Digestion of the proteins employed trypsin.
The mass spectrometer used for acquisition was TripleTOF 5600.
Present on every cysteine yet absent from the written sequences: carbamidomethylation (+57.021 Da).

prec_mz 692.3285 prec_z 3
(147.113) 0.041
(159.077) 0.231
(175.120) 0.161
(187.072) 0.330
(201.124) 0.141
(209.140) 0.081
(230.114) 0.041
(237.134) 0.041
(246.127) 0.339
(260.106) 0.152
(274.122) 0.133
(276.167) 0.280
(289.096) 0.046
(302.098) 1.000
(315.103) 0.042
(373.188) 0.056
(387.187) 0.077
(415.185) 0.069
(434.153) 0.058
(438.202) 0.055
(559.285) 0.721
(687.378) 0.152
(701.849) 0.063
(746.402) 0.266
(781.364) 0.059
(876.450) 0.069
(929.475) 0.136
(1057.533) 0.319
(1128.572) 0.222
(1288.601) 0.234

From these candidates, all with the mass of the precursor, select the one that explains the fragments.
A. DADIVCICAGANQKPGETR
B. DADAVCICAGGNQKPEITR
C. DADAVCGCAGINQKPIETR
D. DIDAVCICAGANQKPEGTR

Answer: A (DADIVCICAGANQKPGETR). Number of matched b and y ions: 12 for A, 4 for B, 4 for C and 10 for D.

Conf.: near certain
Assigned peaks:
ion	m/z
a2	159.077
y1	175.120
b2	187.072
int. CI-CO	246.127
int. VC	260.106
int. CI	274.122
y2	276.167
int. CAG	289.096
b3	302.098
int. IVC	373.188
a4	387.187
b4	415.185
int. CIC	434.153
y5	559.285
y6	687.378
y14^2	781.364
y8	929.475
y10	1057.533
y11	1128.572
y12	1288.601